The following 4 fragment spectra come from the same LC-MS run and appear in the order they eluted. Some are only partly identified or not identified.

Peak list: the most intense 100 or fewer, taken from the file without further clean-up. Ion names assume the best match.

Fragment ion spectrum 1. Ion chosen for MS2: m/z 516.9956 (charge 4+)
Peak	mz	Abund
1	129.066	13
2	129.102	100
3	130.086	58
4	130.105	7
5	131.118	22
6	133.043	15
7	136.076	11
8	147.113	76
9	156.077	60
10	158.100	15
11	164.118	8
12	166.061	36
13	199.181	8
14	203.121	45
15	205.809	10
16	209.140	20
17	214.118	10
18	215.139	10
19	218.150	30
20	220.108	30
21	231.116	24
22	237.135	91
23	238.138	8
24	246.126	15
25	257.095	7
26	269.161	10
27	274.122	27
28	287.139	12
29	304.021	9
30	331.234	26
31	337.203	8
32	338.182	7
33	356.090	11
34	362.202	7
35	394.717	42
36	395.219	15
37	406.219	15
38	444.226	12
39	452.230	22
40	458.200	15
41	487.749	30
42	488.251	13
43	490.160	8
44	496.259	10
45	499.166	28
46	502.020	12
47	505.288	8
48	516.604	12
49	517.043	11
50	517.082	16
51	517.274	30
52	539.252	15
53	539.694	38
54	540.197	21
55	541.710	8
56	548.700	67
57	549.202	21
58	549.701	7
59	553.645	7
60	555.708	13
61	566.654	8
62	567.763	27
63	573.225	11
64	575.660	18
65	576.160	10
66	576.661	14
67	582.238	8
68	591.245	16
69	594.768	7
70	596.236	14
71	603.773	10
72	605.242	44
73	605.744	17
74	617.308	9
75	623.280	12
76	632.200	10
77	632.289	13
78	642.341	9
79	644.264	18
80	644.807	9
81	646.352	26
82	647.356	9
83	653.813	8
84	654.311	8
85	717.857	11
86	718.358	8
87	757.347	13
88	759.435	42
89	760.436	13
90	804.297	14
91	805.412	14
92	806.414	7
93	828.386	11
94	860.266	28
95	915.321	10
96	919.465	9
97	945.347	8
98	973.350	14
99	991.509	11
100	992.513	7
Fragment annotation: 136.076 -> y3(3+); 156.077 -> y1; 203.121 -> a2; 231.116 -> b2; 269.161 -> y2; 406.219 -> y3; 444.226 -> b4; 496.259 -> y8(2+); 505.288 -> y4; 617.308 -> y11(2+); 642.341 -> y5; 805.412 -> y6; 806.414 -> y6 iso1; 991.509 -> y8; 992.513 -> y8 iso1
Match: MVVNEGSDGGQSVYHVHLH 0.90
Formula: C88H133N27O29S
Bond coverage: 10 of 18
Species: Homo sapiens
Peptide ends: one end was not made by the enzyme

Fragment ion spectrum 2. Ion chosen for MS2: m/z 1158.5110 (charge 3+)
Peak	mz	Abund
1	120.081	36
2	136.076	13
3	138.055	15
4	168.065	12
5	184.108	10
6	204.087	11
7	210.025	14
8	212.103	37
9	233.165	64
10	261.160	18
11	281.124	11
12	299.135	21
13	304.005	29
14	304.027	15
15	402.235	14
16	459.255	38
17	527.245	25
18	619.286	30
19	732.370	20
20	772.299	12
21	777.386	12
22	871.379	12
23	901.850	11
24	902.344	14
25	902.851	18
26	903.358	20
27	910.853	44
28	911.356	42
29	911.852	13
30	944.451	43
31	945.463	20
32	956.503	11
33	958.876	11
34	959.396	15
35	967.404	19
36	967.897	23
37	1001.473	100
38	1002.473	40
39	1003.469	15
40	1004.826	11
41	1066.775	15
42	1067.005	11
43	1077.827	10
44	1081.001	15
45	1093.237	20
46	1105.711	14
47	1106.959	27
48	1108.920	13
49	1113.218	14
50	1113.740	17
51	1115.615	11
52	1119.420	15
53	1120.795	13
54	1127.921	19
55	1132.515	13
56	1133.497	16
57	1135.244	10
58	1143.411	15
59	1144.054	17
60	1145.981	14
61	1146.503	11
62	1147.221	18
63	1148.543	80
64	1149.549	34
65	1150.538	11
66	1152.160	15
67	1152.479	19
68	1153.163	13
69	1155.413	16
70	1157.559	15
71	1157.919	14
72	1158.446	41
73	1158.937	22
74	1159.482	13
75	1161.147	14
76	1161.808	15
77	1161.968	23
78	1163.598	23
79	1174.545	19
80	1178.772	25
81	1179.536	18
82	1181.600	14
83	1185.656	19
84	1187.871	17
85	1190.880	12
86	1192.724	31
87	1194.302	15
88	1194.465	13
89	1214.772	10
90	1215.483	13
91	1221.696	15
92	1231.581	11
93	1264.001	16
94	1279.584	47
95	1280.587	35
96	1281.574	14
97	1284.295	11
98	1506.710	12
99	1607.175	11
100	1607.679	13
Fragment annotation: 120.081 -> Imm-F; 136.076 -> Imm-Y; 212.103 -> GPG internal; 233.165 -> a2; 261.160 -> b2; 402.235 -> y4; 459.255 -> y5; 619.286 -> y6; 732.370 -> y7; 944.451 -> y9; 1001.473 -> y10; 1002.473 -> y10 iso1; 1003.469 -> y10 iso2; 1132.515 -> b10; 1148.543 -> y11; 1149.549 -> y11 iso1; 1279.584 -> y12; 1280.587 -> y12 iso1; 1506.710 -> y14; 1607.175 -> y29(2+); 1607.679 -> y29(2+) iso1
Match: LFPN[+0.9840]SLDQTDM[+15.9949]HGDSEYNIMFGPDIC[+57.0215]GPGTK 0.60; LFPNSLDQTDM[+15.9949]HGDSEYNIMFGPDIC[+57.0215]GPGTK isolated at M+1 0.20; LFPNSLDQ[+0.9840]TDM[+15.9949]HGDSEYNIMFGPDIC[+57.0215]GPGTK 0.05
Species: Homo sapiens

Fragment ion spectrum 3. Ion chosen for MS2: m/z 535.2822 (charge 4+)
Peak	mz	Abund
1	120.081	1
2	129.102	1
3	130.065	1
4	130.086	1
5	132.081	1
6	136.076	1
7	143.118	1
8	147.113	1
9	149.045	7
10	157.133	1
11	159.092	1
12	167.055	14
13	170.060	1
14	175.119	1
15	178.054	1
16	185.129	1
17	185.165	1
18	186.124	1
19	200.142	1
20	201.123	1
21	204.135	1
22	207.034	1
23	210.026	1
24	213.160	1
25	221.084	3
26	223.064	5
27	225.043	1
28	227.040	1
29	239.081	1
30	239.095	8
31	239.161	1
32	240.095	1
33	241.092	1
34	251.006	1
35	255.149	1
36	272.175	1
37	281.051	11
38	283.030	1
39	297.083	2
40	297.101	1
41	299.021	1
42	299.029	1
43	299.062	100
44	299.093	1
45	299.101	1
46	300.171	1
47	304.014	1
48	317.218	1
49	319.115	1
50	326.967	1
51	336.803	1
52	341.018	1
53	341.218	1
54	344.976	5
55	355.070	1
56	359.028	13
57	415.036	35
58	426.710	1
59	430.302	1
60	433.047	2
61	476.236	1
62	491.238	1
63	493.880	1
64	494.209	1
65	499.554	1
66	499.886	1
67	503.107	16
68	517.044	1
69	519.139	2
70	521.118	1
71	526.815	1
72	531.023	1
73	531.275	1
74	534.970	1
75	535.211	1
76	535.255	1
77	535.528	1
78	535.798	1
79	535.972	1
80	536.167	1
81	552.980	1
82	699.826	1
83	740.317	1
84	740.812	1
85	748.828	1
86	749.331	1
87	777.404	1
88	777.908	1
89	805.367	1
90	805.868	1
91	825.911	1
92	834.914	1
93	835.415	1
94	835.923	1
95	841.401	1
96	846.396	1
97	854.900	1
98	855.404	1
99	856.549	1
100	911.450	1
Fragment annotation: 129.102 -> y1-H2O; 130.086 -> y1-NH3; 136.076 -> Imm-Y; 147.113 -> y1; 159.092 -> Imm-W; 186.124 -> y2-H2O; 204.135 -> y2; 272.175 -> a2; 300.171 -> b2; 317.218 -> y3; 430.302 -> y4; 531.023 -> precursor-NH3(4+); 531.275 -> precursor-NH3(4+) iso1; 740.317 -> b12-NH3(2+); 740.812 -> b12-NH3(2+) iso1; 748.828 -> b12(2+); 749.331 -> b12(2+) iso1; 777.404 -> y13(2+); 777.908 -> y13(2+) iso1; 805.367 -> b13(2+); 805.868 -> b13(2+) iso1; 825.911 -> y14-H2O(2+); 834.914 -> y14(2+); 835.415 -> y14(2+) iso1; 835.923 -> y14(2+) iso2; 846.396 -> b14-NH3(2+); 854.900 -> b14(2+); 855.404 -> b14(2+) iso1; 911.450 -> b15(2+)
Match: WLAVDYENVRPDIVLLGK with a potassium ion in place of a proton (+37.956 Da); the site is not settled 0.40

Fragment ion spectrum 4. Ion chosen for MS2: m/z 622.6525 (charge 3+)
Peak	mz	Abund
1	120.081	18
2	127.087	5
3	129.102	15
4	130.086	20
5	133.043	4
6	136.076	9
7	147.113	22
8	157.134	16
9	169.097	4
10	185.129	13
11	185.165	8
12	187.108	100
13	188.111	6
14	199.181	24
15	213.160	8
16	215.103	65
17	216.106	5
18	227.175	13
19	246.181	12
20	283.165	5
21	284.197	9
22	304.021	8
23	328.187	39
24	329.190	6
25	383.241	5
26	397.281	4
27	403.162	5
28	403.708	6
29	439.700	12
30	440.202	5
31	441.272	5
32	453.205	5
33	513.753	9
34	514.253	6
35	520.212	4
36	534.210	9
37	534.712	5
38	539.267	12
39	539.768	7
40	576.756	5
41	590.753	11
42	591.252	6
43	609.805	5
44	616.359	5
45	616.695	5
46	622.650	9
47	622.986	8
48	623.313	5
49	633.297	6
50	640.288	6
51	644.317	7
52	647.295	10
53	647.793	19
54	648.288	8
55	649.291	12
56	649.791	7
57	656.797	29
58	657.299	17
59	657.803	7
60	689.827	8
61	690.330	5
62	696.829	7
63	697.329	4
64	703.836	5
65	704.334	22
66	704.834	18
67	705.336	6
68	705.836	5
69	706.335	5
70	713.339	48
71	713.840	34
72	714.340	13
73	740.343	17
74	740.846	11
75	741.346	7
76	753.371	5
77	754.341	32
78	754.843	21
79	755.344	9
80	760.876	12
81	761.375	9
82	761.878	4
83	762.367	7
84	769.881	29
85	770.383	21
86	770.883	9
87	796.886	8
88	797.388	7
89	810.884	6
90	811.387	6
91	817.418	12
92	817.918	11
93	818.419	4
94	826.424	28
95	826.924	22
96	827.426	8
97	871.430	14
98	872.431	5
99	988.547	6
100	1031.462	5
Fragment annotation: 129.102 -> y1-H2O; 130.086 -> y1-NH3; 133.043 -> Imm-C(cam); 147.113 -> y1; 185.165 -> VL-CO internal; 187.108 -> a2; 188.111 -> a2 iso1; 199.181 -> LI-CO internal; 213.160 -> VL internal; 215.103 -> b2; 216.106 -> b2 iso1; 227.175 -> LI internal; 246.181 -> y2; 284.197 -> ILG internal; 328.187 -> b3; 329.190 -> b3 iso1; 397.281 -> LILG internal; 403.162 -> LC[+57.0215]E internal; 441.272 -> b4; 622.650 -> precursor(3+); 622.986 -> precursor(3+) iso1; 647.793 -> y13-H2O(2+); 656.797 -> y13(2+); 657.299 -> y13(2+) iso1; 657.803 -> y13(2+) iso2; 704.334 -> y14-H2O(2+); 704.834 -> y14-H2O(2+) iso1; 705.336 -> y14-H2O(2+) iso2; 705.836 -> y14-H2O(2+) iso3; 713.339 -> y14(2+); 713.840 -> y14(2+) iso1; 714.340 -> y14(2+) iso2; 760.876 -> y15-H2O(2+); 761.375 -> y15-H2O(2+) iso1; 761.878 -> y15-H2O(2+) iso2; 769.881 -> y15(2+); 770.383 -> y15(2+) iso1; 770.883 -> y15(2+) iso2; 817.418 -> y16-H2O(2+); 817.918 -> y16-H2O(2+) iso1; 818.419 -> y16-H2O(2+) iso2; 826.424 -> y16(2+); 826.924 -> y16(2+) iso1; 827.426 -> y16(2+) iso2; 988.547 -> y9
Match: DVLILGGGDGGILC[+57.0215]EIVK with a calcium ion in place of two protons (+37.947 Da); the site is not settled 0.90
Species: Homo sapiens

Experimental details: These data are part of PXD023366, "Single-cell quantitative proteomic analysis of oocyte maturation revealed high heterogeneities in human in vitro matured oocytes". The sample was taken from Homo sapiens. Single-cell label-free proteomics compared human oocytes at the germinal vesicle (immature) stage with metaphase II oocytes matured in vitro or in vivo, to describe protein changes during maturation and heterogeneity of in vitro matured oocytes. Several oocytes were often taken from the same donor. Experimental condition: material: oocyte (single cell); time: germinal vesicle stage; treatment: none (immature). Protease: trypsin. Which instrument and fragmentation? Q Exactive HF and HCD.